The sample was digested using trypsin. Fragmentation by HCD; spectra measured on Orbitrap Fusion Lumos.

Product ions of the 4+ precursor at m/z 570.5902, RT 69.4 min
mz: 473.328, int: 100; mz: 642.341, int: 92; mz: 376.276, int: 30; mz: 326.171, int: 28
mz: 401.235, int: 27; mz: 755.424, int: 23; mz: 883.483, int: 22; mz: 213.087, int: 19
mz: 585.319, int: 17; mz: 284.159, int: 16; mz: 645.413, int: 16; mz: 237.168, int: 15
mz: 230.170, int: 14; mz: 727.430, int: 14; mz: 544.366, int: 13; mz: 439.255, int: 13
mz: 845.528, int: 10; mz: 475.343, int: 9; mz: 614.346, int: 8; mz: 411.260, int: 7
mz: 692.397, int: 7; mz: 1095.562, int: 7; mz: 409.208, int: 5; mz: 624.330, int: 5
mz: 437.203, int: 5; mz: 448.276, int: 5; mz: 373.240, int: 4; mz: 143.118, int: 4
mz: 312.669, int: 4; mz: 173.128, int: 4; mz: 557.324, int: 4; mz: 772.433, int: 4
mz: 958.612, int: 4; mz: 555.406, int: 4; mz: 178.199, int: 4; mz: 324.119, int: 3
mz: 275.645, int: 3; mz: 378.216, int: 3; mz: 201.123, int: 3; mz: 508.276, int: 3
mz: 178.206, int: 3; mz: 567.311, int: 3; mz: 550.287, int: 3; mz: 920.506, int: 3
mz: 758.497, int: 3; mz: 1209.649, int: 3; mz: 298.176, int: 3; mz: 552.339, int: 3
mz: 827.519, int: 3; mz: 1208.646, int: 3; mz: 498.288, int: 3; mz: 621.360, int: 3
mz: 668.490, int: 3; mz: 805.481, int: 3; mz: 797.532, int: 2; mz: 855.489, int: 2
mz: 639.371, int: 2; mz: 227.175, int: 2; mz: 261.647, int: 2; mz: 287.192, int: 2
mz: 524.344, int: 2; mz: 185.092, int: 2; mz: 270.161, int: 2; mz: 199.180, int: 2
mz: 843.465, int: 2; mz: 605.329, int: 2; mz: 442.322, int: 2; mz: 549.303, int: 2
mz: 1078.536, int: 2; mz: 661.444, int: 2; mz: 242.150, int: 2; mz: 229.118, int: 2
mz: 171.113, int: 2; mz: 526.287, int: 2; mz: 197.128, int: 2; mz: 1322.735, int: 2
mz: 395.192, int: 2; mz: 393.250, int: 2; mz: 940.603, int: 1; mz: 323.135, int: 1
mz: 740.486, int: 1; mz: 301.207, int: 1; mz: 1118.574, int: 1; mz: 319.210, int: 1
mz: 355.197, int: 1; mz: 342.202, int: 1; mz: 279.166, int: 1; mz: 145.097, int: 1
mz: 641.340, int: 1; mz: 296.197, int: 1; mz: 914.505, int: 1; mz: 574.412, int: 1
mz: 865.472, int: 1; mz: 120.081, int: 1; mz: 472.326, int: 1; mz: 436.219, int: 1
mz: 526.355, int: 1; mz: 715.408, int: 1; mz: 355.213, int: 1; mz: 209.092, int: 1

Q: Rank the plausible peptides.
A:
1. [TMT6plex]-GNPSGIQPDLLISLTAPK[TMT6plex], 0.99

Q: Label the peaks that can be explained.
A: 376.28 [y1], 473.33 [y2], 237.17 [y2++], 544.37 [y3], 645.41 [y4], 758.50 [y5], 845.53 [y6], 958.61 [y7], 287.19 [b1], 401.24 [b2], 498.29 [b3], 585.32 [b4], 642.34 [b5], 755.42 [b6], 883.48 [b7], 1095.56 [b9], 1208.65 [b10], 526.36 [y3-H2O], 740.49 [y5-H2O], 827.52 [y6-H2O], 940.60 [y7-H2O], 567.31 [b4-H2O], 624.33 [b5-H2O], 865.47 [b7-H2O], 1078.54 [b9-NH3], 373.24 [a2], 557.32 [a4], 614.35 [a5], 727.43 [a6], 855.49 [a7], 143.12 [int GI-CO], 171.11 [int GI], 173.13 [int IS-CO], 185.09 [int PS], 199.18 [int LL-CO], 201.12 [int IS], 213.09 [int PD], 227.18 [int LL], 229.12 [int DL], 242.15 [int IQ], 326.17 [int PDL], 342.20 [int DLL], 355.20 [int PSGI], 439.26 [int PDLL], 552.34 [int PDLLI], 639.37 [int PDLLIS], 230.17 [tag ion], 1209.65 [b10 isotope]